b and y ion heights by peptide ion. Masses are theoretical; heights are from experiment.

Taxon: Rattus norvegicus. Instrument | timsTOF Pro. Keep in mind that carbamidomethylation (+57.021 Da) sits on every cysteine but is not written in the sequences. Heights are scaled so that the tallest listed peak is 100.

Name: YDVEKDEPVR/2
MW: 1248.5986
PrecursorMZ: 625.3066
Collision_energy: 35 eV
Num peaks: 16
274.187 13 y2
279.098 42 b2
371.240 36 y3
378.166 32 b3
500.283 34 y4
507.209 22 b4
615.310 92 y5
635.304 14 b5
743.405 100 y6
750.330 11 b6
872.447 84 y7
879.373 10 b7
971.516 15 y8
976.426 5 b8
1075.494 10 b9
1086.543 15 y9

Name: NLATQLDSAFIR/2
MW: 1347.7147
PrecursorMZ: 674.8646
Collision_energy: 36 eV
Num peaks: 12
228.134 83 b2
299.171 77 b3
435.271 82 y3
528.278 55 b5
593.341 94 y5
641.362 48 b6
708.367 57 y6
821.452 37 y7
949.510 56 y8
1050.558 100 y9
1061.526 54 b10
1121.595 54 y10

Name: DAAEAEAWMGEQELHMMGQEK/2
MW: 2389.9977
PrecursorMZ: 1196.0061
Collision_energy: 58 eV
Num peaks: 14
387.151 81 b4
458.188 78 b5
461.235 29 y4
587.231 64 b6
592.276 66 y5
658.268 64 b7
723.316 24 y6
844.347 79 b8
860.375 100 y7
973.459 67 y8
975.388 56 b9
1230.561 56 y10
1416.625 44 y12
1547.665 58 y13

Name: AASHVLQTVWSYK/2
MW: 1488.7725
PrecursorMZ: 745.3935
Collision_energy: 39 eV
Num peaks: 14
310.176 93 y2
367.172 60 b4
397.208 51 y3
466.241 53 b5
583.287 9 y4
682.356 40 y5
707.383 33 b7
783.404 66 y6
808.431 43 b8
1024.546 100 y8
1093.579 25 b10
1123.615 63 y9
1260.674 36 y10
1347.706 62 y11

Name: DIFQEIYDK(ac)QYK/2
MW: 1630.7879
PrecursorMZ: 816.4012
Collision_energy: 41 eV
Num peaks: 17
229.118 31 b2
310.176 15 y2
376.187 43 b3
438.235 39 y3
504.245 25 b4
608.340 39 y4
633.288 31 b5
723.367 63 y5
746.372 37 b6
886.430 100 y6
909.435 14 b7
999.515 43 y7
1024.462 24 b8
1128.557 42 y8
1194.568 18 b9
1256.616 39 y9
1403.684 12 y10

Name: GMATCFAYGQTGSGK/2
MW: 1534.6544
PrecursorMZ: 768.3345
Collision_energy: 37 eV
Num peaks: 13
348.188 30 y4
449.235 26 y5
577.294 37 y6
634.315 53 y7
668.253 20 b6
739.290 22 b7
797.379 37 y8
868.416 100 y9
902.354 14 b8
1015.484 34 y10
1087.434 4 b10
1175.515 35 y11
1276.563 19 y12

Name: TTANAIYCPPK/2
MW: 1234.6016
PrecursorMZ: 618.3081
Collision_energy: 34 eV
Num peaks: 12
274.140 35 b3
341.218 92 y3
388.183 46 b4
459.220 43 b5
501.249 17 y4
572.304 63 b6
664.312 100 y5
735.367 42 b7
777.396 41 y6
848.433 50 y7
962.476 74 y8
1033.514 29 y9

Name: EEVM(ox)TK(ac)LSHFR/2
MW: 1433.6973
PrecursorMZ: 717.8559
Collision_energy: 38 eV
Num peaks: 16
259.092 71 b2
322.187 19 y2
358.161 16 b3
459.246 63 y3
505.196 27 b4
546.278 79 y4
606.244 3 b5
659.362 100 y5
776.349 17 b6
829.468 41 y6
889.434 21 b7
930.516 58 y7
976.466 16 b8
1077.551 33 y8
1113.525 18 b9
1176.619 32 y9

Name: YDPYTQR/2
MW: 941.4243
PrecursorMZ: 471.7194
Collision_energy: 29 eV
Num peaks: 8
279.098 6 b2
303.178 10 y2
376.150 5 b3
404.225 17 y3
567.289 48 y4
640.261 5 b5
664.341 100 y5
779.368 19 y6

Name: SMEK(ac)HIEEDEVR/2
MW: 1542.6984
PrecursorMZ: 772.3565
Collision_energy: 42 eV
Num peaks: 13
274.187 71 y2
403.230 49 y3
518.228 71 b4
518.257 37 y4
647.299 17 y5
655.287 32 b5
768.371 39 b6
776.342 100 y6
889.426 67 y7
1026.456 50 b8
1026.485 50 y8
1196.591 55 y9
1369.594 28 b11

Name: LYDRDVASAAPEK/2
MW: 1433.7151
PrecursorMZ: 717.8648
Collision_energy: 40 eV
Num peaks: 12
276.155 73 y2
373.208 100 y3
444.245 66 y4
515.282 92 y5
602.314 53 y6
772.420 37 y8
833.415 31 b7
920.447 82 b8
991.484 41 b9
1062.521 41 b10
1159.574 25 b11
1288.617 47 b12

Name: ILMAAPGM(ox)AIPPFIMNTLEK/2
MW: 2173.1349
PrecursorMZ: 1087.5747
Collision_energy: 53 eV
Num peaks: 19
358.216 43 b3
429.253 38 b4
490.287 54 y4
500.290 52 b5
604.330 40 y5
654.364 57 b7
735.371 38 y6
801.400 40 b8
848.455 7 y7
872.437 60 b9
985.521 50 b10
995.523 29 y8
1092.576 7 y9
1189.629 100 y10
1373.750 9 y12
1439.779 18 b14
1520.785 15 y13
1577.807 17 y14
1674.859 35 y15